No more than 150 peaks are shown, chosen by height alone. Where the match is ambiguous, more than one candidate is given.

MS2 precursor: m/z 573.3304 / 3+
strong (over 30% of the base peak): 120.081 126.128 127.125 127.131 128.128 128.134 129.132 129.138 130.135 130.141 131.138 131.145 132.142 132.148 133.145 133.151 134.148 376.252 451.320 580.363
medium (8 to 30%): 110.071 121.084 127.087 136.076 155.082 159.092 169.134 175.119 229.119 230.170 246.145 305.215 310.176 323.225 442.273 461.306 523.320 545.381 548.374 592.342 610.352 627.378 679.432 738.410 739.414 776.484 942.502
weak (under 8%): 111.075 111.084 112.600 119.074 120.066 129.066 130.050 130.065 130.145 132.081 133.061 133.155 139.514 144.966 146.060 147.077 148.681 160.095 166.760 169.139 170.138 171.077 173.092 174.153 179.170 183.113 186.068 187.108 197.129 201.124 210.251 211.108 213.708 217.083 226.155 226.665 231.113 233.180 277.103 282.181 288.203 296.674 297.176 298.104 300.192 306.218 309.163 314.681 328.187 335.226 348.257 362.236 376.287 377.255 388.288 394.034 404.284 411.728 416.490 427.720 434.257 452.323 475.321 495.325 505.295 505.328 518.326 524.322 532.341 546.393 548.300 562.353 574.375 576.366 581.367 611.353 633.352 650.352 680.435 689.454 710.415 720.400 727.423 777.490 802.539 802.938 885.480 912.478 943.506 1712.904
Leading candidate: (+304.21)-AFSQFGPVEK(+304.21) (firm)
Modified residues: a TMTpro tag on the N-terminus and a TMTpro tag on K10
Formula: C68[13C]14H126N14[15N]4O21
Calculated monoisotopic mass: 1716.9696 Da
Intensity explained: 79%
Protein match: Paraspeckle component 1 (PSPC1, Q8WXF1)
Species: Homo sapiens
Measured neutral mass: 1716.969 Da
Residues the ladder does not order: none
Identified fragments: 120.081 F immonium, 121.084 F immonium 13C, 126.128 reporter, 127.087 int(GP-CO), 127.125 reporter, 127.131 reporter, 128.128 reporter, 128.134 reporter, 129.132 reporter, 129.138 reporter, 130.135 reporter, 130.141 reporter, 130.145 reporter, 131.138 reporter, 131.145 reporter, 132.142 reporter, 132.148 reporter, 133.145 reporter, 133.151 reporter, 133.155 reporter, 134.148 reporter, 155.082 int(GP), 169.134 int(PV-CO), 170.138 int(PV-CO) 13C, 197.129 int(PV), 201.124 int(VE-CO), 211.108 int(VE-H2O), 229.119 int(VE), 305.215 whole tag, 306.218 whole tag 13C, 348.257 a1, 376.252 b1, 377.255 b1 13C, 451.320 y1, 452.323 y1 13C, 495.325 a2, 523.320 b2, 524.322 b2 13C, 562.353 y2-H2O, 580.363 y2, 581.367 y2 13C, 592.342 b3-H2O, 610.352 b3, 611.353 b3 13C, 679.432 y3, 680.435 y3 13C, 710.415 a4, 720.400 b4-H2O, 738.410 b4, 739.414 b4 13C, 776.484 y4, 777.490 y4 13C, 885.480 b5, 942.502 b6, 943.506 b6 13C

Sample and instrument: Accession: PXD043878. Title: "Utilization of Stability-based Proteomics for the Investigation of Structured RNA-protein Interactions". Organism(s): Homo sapiens. Recorded for this sample: strain: LNCaP; material: nuclear lysate. The digestion used trypsin. Mass spectrometer Orbitrap Exploris 480, fragmentation HCD.